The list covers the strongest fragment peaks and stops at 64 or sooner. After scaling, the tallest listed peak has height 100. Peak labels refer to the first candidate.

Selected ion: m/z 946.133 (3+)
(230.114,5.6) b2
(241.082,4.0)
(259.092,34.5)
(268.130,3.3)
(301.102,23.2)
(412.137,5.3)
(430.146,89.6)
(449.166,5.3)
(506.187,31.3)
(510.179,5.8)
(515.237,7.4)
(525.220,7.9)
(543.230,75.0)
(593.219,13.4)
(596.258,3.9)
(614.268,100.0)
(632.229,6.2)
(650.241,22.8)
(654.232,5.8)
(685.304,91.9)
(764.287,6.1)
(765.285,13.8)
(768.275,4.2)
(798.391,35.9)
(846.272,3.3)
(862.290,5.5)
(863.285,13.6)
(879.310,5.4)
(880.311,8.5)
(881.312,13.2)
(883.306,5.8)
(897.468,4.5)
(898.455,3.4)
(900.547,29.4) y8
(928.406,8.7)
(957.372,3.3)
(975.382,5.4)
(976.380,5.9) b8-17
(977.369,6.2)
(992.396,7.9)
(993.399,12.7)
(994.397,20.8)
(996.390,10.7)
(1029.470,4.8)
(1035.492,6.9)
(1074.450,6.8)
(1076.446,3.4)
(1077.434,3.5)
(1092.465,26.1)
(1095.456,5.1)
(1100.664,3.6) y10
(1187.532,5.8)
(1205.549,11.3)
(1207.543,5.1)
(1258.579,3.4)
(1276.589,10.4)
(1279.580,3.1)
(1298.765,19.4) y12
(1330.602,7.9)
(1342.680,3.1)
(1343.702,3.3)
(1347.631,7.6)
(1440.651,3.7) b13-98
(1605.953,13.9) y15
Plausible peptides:
#1 TQLWAS[Phospho]EPGT[Phospho]PPLPTSLPSQNPILK[Label:2H(4)] (35%)
#2 T[Phospho]QLWASEPGT[Phospho]PPLPTSLPSQNPILK[Label:2H(4)] (10%)
The doubt is over which residue is modified.
Observed mass: 2835.377 Da

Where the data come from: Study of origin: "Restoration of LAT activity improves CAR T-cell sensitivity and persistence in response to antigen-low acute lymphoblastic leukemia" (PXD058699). Taxon: Homo sapiens. Proteins were digested with trypsin. Source instrument: Q Exactive HF-X. Note that fragments of known charge are reported as if singly charged.